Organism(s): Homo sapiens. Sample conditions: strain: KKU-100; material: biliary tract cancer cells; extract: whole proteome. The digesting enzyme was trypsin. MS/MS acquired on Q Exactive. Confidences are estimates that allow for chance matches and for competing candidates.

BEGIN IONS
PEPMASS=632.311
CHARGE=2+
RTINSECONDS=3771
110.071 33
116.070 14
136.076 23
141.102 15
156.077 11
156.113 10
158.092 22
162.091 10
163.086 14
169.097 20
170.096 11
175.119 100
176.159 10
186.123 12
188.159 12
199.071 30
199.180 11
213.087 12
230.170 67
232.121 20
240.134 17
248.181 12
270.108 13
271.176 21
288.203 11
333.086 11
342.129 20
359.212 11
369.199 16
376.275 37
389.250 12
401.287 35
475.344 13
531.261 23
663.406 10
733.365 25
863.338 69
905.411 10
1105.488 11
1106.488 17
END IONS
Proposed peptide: [TMT6plex]-EGDC[Carbamidomethyl]GDILR
How sure: 99%
Modified residues: a TMT 6/10/11-plex tag on the N-terminus and carbamidomethylation on C4
Elemental formula: C48[13C]4H87N14[15N]O19S
Calculated mass: 1262.6128 Da
Intensity explained: 48%
Backbone bonds with an ion: 5 of 8
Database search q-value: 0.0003
Protein: Thialysine N-epsilon-acetyltransferase (SAT2, Q96F10)
Taxon: Homo sapiens
Assignments: 158.092: y1-NH3, 175.119: y1, 230.170: tag ion, 271.176: y2-NH3, 288.203: y2, 333.086: internal GDC[Carbamidomethyl], 359.212: b1, 401.287: y3, 531.261: b3, 733.365: y6, 863.338: b6, 905.411: y8